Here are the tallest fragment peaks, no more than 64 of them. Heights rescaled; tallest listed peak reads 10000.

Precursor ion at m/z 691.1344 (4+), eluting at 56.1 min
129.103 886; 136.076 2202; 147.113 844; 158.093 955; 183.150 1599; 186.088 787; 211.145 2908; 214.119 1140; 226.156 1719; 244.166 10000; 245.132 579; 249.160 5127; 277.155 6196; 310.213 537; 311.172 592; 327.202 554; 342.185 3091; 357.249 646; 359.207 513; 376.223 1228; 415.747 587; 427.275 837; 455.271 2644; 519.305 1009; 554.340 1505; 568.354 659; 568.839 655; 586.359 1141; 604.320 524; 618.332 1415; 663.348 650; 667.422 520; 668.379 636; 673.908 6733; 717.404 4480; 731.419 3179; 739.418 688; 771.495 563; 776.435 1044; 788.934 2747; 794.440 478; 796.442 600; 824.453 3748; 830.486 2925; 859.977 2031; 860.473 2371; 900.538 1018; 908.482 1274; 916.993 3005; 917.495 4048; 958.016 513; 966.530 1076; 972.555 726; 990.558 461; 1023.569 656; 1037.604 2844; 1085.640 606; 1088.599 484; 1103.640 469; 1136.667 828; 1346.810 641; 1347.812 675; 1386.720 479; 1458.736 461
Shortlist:
- IYVPLMLVNAADDPLVHESLLTIPK (prob. 0.99)
PTMs: none
Molecular formula: C128H209N29O36S
Share of listed intensity explained: 89%
Cleavages seen: 18 of 24
Species: Homo sapiens
Observed mass: 2760.508 Da
Fragment ions:
- y1, 147.113
- y2, 244.166
- y3, 357.249
- y7, 771.495
- y8, 900.538
- y9, 1037.604
- y9²⁺, 519.305
- y10, 1136.667
- y10²⁺, 568.839
- y12, 1346.810
- y12²⁺, 673.908
- y13²⁺, 731.419
- y14²⁺, 788.934
- y15²⁺, 824.453
- y16²⁺, 859.977
- y17²⁺, 916.993
- y18²⁺, 966.530
- y20²⁺, 1088.599
- b2, 277.155
- b3, 376.223
- b5, 586.359
- b6, 717.404
- b7, 830.486
- y1-H2O, 129.103
- y2-H2O, 226.156
- y17-NH3²⁺, 908.482
- y18-NH3²⁺, 958.016
- b4-H2O, 455.271
- b5-H2O, 568.354
- a2, 249.160
- NA-CO internal, 158.093
- PL-CO internal, 183.150
- NA internal, 186.088
- PL internal, 211.145
- VN internal, 214.119
- LM internal, 245.132
- VPL internal, 310.213
- LVN internal, 327.202
- PLM internal, 342.185
- PLMLV internal, 554.340
- PLVHES internal, 663.348
- PLMLVN internal, 668.379
- imm Y, 136.076
- y16²⁺+i, 860.473
- y17²⁺+i, 917.495
- y12+i, 1347.812

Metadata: The sample derives from Homo sapiens. Proteolysis: trypsin. The fragments were produced by HCD.